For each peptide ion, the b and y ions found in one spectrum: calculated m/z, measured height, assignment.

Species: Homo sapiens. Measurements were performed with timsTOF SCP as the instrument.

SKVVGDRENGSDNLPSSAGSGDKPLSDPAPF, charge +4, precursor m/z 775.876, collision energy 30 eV
263.139/100 = y2; 334.176/56 = y3; 414.271/51 = b4; 431.229/27 = y4;
471.293/62 = b5; 622.797/61 = b12^2; 644.314/53 = y13^2; 679.818/74 = b13^2;
736.360/91 = b14^2; 828.403/74 = b16^2

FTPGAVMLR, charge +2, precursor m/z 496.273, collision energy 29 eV
346.176/35 = b3; 419.243/38 = y3; 518.312/100 = y4; 589.349/41 = y5;
646.370/95 = y6; 743.423/52 = y7

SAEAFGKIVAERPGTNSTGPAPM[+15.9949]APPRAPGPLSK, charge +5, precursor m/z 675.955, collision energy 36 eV
251.155/51 = y5^2; 359.156/85 = b4; 444.282/75 = y4; 545.822/69 = y11^2;
598.356/73 = y6; 619.340/39 = y12^2; 630.341/98 = b12^2; 667.866/94 = y13^2;
678.867/61 = b13^2; 757.902/100 = b15^2; 780.422/48 = y16^2; 814.923/68 = b16^2;
858.439/46 = b17^2; 922.547/42 = y9; 937.474/53 = b19^2

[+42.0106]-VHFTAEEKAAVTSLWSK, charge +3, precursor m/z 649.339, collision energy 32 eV
279.145/24 = b2; 361.198/100 = y6^2; 364.174/40 = b6^2; 410.732/79 = y7^2;
420.224/41 = y3; 426.214/42 = b3; 492.743/9 = b8^2; 527.261/40 = b4;
528.261/76 = b9^2; 533.308/79 = y4; 545.816/71 = y10^2; 598.298/51 = b5;
610.338/38 = y11^2; 613.314/43 = b11^2; 620.340/54 = y5; 663.838/60 = b12^2;
707.354/62 = b13^2; 710.378/8 = y13^2; 721.388/72 = y6; 727.341/53 = b6;
760.901/42 = y14^2; 820.456/43 = y7; 834.436/58 = y15^2; 856.384/91 = b7;
856.936/32 = b15^2; 891.493/43 = y8; 900.452/58 = b16^2; 962.531/47 = y9;
984.479/24 = b8; 1090.625/38 = y10

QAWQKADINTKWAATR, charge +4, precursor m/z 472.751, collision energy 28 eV
276.167/16 = y2; 347.204/71 = y3; 357.190/26 = b6^2; 386.182/43 = b3;
417.235/63 = y7^2; 418.241/57 = y4; 471.246/13 = b8^2; 474.257/44 = y8^2;
528.267/22 = b9^2; 530.799/7 = y9^2; 588.312/45 = y10^2; 604.320/100 = y5;
623.831/24 = y11^2; 687.878/67 = y12^2; 732.415/36 = y6; 771.397/29 = b13^2;
833.463/31 = y7; 857.439/24 = b15^2; 947.506/6 = y8

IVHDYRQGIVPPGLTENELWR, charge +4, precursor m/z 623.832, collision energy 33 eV
361.198/59 = y2; 474.282/42 = y3; 485.249/100 = b8^2; 541.791/100 = b9^2;
591.325/83 = b10^2; 603.325/58 = y4; 639.851/86 = b11^2; 717.368/63 = y5;
846.410/91 = y6; 969.490/55 = b8; 1181.643/61 = b10

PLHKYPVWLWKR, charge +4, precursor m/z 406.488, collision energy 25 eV
211.144/43 = b2; 303.214/40 = y2; 368.711/80 = b6^2; 394.732/100 = y5^2;
444.266/74 = y6^2; 489.293/88 = y3; 492.793/46 = y7^2; 602.377/64 = y4;
639.361/25 = b5; 788.457/49 = y5

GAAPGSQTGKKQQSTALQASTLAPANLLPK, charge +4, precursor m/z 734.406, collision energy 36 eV
376.737/68 = y7^2; 584.377/48 = y5; 620.326/34 = b13^2; 655.414/41 = y6;
752.466/100 = y7; 806.426/47 = b17^2; 823.504/23 = y8; 870.455/71 = b18^2;
905.974/46 = b19^2; 912.515/23 = y18^2

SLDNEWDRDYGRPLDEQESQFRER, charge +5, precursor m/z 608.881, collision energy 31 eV
304.169/100 = y4^2; 411.714/65 = y6^2; 604.786/76 = y9^2; 662.300/44 = y10^2;
735.390/97 = y5; 767.368/67 = y12^2; 802.858/73 = b13^2; 845.419/25 = y13^2;
1079.523/52 = y8; 1241.578/22 = y19^2

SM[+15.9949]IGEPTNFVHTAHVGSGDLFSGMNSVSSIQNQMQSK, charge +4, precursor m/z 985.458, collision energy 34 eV
362.203/56 = y3; 432.206/100 = y7^2; 493.244/48 = y4; 534.223/63 = b5;
621.302/90 = y5; 625.314/81 = y11^2; 735.345/90 = y6; 846.366/29 = b8;
863.398/57 = y16^2; 863.404/90 = y7; 891.417/92 = b17^2; 1150.552/41 = y10;
1179.545/46 = b23^2

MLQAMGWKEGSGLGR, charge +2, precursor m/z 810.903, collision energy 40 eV
232.140/66 = y2; 245.132/25 = b2; 345.224/28 = y3; 373.190/78 = b3;
402.246/49 = y4; 444.228/100 = b4; 489.278/28 = y5; 546.299/36 = y6;
575.268/19 = b5; 632.289/33 = b6; 675.342/36 = y7; 803.437/39 = y8;
989.516/21 = y9; 1046.538/34 = y10; 1075.506/7 = b9; 1177.578/27 = y11;
1248.615/7 = y12; 1376.674/16 = y13